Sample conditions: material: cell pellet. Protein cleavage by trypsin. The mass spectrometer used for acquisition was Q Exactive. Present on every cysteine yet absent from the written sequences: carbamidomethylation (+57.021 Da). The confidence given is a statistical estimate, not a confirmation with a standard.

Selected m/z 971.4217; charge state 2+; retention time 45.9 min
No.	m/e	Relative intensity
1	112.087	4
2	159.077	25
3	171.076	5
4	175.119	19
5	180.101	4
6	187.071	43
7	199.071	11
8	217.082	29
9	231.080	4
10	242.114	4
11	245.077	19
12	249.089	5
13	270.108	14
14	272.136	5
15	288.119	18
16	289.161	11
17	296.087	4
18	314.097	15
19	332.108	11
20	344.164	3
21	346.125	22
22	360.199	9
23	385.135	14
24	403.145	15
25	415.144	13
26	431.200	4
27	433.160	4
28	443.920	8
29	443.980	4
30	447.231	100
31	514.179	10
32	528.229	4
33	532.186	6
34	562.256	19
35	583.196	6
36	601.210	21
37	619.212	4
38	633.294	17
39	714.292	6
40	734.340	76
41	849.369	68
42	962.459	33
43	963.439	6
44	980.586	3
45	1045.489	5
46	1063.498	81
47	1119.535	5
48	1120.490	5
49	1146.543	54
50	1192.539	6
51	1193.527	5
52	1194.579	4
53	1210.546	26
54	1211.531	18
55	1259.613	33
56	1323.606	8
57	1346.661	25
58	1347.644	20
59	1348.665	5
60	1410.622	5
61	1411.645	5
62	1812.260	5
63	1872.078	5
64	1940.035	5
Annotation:
112.087 → imm(R-NH3)
159.077 → a(2)
175.119 → y(1)
187.071 → b(2)
199.071 → internal TD-H2O
217.082 → internal TD
231.080 → internal M[Oxidation]T-H2O
245.077 → internal DE
249.089 → internal M[Oxidation]T
270.108 → b(3)-H2O
272.136 → y(2)-NH3
288.119 → b(3)
289.161 → y(2)
314.097 → internal DES-H2O
332.108 → internal DES
346.125 → internal TDE
360.199 → y(3)
385.135 → b(4)-H2O
403.145 → b(4)
447.231 → y(4)
514.179 → b(5)-H2O
532.186 → b(5)
562.256 → y(5)
601.210 → b(6)-H2O
619.212 → b(6)
633.294 → y(6)
714.292 → b(7)-H2O
734.340 → y(7)
849.369 → y(8)
962.459 → y(9)
1045.489 → y(10)-H2O
1063.498 → y(10)
1146.543 → y(11)-CH4SO
1210.546 → y(11)
1259.613 → y(12)-CH4SO
1323.606 → y(12)
1346.661 → y(13)-CH4SO
Assignment: DATDESIM[Oxidation]TLDTADSANR - almost certain
Molecular formula: C75H124N22O36S; Calculated monoisotopic mass: 1940.8269 Da; Mass error: +1.0 ppm; Cleavages seen: 16 of 17; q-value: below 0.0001; Protein match: Flagellin (flaB, A0A0B7GSK7); Precursor neutral mass: 1940.829 Da; Order not shown by the fragments: D1-A2